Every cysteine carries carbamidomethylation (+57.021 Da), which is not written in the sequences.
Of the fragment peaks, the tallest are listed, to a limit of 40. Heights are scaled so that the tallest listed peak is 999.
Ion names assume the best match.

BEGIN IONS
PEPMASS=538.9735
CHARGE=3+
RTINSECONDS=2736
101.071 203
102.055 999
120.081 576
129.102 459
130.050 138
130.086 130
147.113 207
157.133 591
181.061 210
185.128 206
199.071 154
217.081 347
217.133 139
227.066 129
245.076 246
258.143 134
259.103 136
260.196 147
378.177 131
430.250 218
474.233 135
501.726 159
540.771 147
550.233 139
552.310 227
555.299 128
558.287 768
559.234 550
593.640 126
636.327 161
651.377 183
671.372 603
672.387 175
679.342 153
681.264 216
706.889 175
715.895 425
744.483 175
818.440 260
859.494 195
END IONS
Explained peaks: [(147.113, "y(1) +K"), (260.196, "y(2) +L"), (651.377, "y(13)(2+)"), (715.895, "y(14)(2+) +E"), (185.128, "b(2) +AI"), (129.102, "y(1)-H2O"), (130.086, "y(1)-NH3"), (706.889, "y(14)-H2O(2+)"), (157.133, "a(2)"), (258.143, "int(SAV)"), (102.055, "imm(E)")]
Top candidate: AIEGKDSAVGKLGELK
Confidence in the match: 90%
Theoretical neutral mass: 1613.8988 Da | Mass error: -0.1 ppm | Matched intensity: 34% | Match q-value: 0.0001 | Precursor neutral mass: 1613.899 Da | Residues the ladder does not order: A1-I2, G4-E14

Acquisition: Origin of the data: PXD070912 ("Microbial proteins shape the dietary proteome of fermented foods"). Experimental condition: material: tempeh; extract: SDS lysate, S-Trap tryptic peptides. The proteins had been digested by trypsin. Peptides were fragmented with HCD and the spectra were recorded on Orbitrap Exploris 480.